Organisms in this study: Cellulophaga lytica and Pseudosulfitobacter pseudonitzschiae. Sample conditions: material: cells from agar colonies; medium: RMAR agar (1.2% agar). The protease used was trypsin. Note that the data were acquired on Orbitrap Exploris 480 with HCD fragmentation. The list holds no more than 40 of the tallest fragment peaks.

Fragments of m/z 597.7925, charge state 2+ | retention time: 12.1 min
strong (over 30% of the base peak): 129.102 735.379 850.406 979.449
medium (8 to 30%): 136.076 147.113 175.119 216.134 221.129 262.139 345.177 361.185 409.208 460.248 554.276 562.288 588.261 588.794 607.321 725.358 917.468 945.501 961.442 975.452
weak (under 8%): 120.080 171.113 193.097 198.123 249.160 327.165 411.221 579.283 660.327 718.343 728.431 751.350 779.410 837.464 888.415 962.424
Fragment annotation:
175.119	y1
361.185	y3
460.248	y4
607.321	y5
735.379	y6
850.406	y7
979.449	y8
554.276	y9++
216.134	b2
345.177	b3
588.261	b5
961.442	y8-H2O
962.424	y8-NH3
198.123	b2-H2O
327.165	b3-H2O
120.080	Imm-F
Suggested sequence: SKEDQFVGER
Posterior probability: 99%
Chemical formula: C50H79N15O19 | Calculated mass: 1193.5677 Da | Precursor mass error: +2.3 ppm | Share of listed intensity explained: 56% | Protein match: Uncharacterized protein (Celly_2783, F0RB23) | Position in protein: 164-173 | Precursor neutral mass: 1193.570 Da | Order not fixed by the main ion series: G8-E9